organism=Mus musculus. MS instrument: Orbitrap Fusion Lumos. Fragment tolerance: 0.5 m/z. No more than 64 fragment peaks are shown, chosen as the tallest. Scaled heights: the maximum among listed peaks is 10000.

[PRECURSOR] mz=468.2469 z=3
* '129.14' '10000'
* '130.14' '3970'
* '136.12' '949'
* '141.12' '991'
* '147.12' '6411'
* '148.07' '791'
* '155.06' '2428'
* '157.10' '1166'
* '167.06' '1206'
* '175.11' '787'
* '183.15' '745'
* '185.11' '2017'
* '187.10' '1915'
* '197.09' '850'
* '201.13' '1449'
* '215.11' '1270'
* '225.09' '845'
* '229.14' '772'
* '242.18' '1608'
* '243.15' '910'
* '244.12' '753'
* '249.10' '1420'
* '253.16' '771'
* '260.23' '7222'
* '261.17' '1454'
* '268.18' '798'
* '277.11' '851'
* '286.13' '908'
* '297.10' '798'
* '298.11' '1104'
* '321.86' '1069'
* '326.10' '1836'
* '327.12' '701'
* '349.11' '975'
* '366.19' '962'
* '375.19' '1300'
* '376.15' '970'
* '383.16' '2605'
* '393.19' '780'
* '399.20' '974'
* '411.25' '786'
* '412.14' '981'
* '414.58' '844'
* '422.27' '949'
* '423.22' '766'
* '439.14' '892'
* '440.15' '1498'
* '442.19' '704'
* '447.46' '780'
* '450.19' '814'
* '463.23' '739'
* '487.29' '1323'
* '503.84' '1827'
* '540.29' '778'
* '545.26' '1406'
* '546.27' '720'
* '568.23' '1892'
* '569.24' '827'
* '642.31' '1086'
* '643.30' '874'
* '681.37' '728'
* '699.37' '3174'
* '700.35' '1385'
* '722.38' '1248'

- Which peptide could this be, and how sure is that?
    M[Oxidation]EGELKGPGIDIK (prob. 0.99)

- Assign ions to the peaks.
  129.14 y1-H2O+, 260.23 y2+, 147.12 y1+, 699.37 y7+, 242.18 y2-H2O+, 249.10 a2+, 545.26 y5+, 700.35 y7+ iso1, 375.19 y3+, 642.31 y6+, 321.86 y6++, 277.11 b2+, 463.23 b4+, 681.37 y7-H2O+

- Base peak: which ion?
  m/z 129.14 is y1-H2O+: the last residue (K), charge 1+ after loss of water.

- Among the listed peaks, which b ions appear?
  b2 and b4.

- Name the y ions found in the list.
  y1, y2, y3, y5, y6 and y7.

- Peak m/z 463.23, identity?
  At m/z 463.23: b4+, corresponding to the first 4 residues (MEGE), charge 1+.